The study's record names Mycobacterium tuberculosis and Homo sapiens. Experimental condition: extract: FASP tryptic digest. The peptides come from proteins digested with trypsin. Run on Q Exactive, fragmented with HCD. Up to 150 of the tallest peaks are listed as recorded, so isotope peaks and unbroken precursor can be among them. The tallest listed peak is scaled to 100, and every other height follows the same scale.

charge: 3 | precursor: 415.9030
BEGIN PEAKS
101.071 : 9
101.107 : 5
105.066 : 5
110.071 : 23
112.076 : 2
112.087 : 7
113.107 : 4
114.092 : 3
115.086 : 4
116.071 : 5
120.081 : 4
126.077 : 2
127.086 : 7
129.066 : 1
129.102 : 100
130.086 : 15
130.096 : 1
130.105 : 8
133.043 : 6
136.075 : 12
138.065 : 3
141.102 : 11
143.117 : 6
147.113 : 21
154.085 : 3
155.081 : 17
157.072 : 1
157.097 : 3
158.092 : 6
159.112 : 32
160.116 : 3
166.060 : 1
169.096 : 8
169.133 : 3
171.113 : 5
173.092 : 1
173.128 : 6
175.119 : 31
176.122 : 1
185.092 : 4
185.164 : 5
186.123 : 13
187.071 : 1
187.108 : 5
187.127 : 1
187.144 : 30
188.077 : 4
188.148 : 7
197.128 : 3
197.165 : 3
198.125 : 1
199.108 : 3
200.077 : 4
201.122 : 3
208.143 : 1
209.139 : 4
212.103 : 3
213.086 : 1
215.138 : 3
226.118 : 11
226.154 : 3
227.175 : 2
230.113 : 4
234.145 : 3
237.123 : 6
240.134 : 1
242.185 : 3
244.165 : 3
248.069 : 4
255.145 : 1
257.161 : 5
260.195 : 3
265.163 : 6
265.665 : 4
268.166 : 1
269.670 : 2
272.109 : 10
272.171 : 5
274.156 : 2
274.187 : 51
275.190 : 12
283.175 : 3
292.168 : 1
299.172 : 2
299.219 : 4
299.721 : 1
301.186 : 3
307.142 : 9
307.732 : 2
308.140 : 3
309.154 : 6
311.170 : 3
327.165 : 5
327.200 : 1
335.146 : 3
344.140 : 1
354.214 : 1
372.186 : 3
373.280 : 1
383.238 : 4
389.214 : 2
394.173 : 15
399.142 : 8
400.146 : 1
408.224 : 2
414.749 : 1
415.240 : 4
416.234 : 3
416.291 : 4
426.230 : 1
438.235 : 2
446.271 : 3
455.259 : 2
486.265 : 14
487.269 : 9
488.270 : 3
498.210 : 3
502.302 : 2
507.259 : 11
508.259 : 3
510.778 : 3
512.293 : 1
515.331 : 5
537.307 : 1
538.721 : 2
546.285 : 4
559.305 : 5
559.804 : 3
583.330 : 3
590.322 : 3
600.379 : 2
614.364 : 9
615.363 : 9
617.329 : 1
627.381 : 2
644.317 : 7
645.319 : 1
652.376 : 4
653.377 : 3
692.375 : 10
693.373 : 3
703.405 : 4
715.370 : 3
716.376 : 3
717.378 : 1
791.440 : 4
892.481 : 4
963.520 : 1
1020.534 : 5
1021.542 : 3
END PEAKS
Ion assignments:
147.11 → y1
307.14 → y2
394.17 → y3
507.26 → y4
692.38 → y5
791.44 → y6
892.48 → y7
963.52 → y8
1020.53 → y9
510.78 → y9++
559.31 → y10++
226.15 → b2
283.18 → b3
354.21 → b4
455.26 → b5
129.10 → y1-H2O
130.09 → y1-NH3
208.14 → b2-H2O
105.07 → b2-NH3++
265.16 → b3-H2O
169.10 → b4-NH3++
438.24 → b5-NH3
537.31 → b6-NH3
101.11 → a1
133.04 → imm. C(cam)
130.11 → y1-H2O isotope
508.26 → y4 isotope
559.80 → y10++ isotope
693.37 → y5 isotope
1021.54 → y9 isotope
Peptide call: KPGATVK[Carbamidomethyl]ISC[Carbamidomethyl]K
Match confidence: 90%
Also possible: n/a
Formula: C53H96N16O16S | Mass error: -3.1 ppm | Explained intensity: 30% | Measured neutral mass: 1244.687 Da | Stretches of unproven order: none